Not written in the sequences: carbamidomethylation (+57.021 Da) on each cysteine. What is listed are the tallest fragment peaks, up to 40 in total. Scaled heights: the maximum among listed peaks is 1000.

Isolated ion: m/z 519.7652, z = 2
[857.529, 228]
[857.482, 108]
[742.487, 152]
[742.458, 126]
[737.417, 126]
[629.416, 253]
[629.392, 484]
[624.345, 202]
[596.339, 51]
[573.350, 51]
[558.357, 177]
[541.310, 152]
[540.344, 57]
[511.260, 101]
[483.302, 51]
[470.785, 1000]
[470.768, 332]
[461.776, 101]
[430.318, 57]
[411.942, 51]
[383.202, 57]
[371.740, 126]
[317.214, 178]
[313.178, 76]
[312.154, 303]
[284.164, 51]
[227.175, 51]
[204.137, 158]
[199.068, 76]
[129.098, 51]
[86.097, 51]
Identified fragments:
mz,ion
204.137,y2 +GK
317.214,y3 +L
558.357,y5 +QL
629.392,y6 +A
742.487,y7 +I
371.740,y7 2+
199.068,b2-H3PO4
312.154,b3-H3PO4
624.345,b6-H3PO4
737.417,b7-H3PO4
470.785,precursor-H3PO4 2+
511.260,precursor-NH3 2+
227.175,int(LL)
86.097,imm L/I
Candidates, best first:
1. T[Phospho]DIAQLLGK [99%]
Chemical formula: C42H76N11O17P; Calculated monoisotopic mass: 1037.5158 Da; Matched intensity: 63%; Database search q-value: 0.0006; Protein: Fructose-bisphosphate aldolase class 1 (fbaB, P0A991); Protein positions: 2-10; Protein's organism: Escherichia coli; Residues whose order the peaks leave open: T1-D2, Q5-L6, G8-K9

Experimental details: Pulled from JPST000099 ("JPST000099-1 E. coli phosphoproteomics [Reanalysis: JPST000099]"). Sampled organism(s): Escherichia coli. The sample: extract: phosphopeptide enrichment. For digestion, trypsin was used. The experiment used TripleTOF 5600 as its mass spectrometer.